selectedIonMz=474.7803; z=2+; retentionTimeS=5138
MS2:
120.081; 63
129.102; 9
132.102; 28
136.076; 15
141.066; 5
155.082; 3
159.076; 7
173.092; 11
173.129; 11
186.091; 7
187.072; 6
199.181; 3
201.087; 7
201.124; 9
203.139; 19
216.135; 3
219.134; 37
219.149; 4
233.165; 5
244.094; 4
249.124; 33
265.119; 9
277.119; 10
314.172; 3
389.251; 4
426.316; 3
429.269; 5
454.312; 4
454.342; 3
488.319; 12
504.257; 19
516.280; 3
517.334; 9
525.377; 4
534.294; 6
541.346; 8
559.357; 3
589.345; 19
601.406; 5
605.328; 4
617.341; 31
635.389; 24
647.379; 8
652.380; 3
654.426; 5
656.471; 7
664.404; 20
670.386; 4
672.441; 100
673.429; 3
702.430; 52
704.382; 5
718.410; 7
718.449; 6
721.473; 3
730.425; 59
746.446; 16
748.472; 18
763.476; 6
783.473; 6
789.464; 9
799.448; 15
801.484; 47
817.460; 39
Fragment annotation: immonium F 120.08 | y1 132.10 | internal-EA-CO 173.09 | internal-EA 201.09 | y2-H2O 201.12 | y2 219.13 | a2 249.12 | b2 277.12 | internal-ARII 454.31 | b4 504.26 | a5 589.35 | y5 601.41 | b5 617.34 | y6-H2O 654.43 | y6 672.44 | a6 702.43 | b6 730.43 | y7-H2O 783.47 | a7 789.46 | b7-H2O 799.45 | y7 801.48 | b7 817.46
Ranking:
1. FEARIISL, firm, 99%
Mods: none; Formula: C44H73N11O12; Calculated mass: 947.5440 Da; Mass error: +2.1 ppm; Share of listed intensity explained: 66%; Cleavages seen: 7 of 7; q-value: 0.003; Protein match: Plectin (PLEC, Q15149); Order not shown by the fragments: none

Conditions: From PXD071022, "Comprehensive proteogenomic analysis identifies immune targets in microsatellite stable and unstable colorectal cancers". The sample comes from Homo sapiens. Sample conditions: material: primary tumor tissue (large intestine); clinical group: colorectal adenocarcinoma; extract: HLA class I peptides (W6/32 immunoprecipitation). Digestion enzyme: none used. Run on Orbitrap Ascend.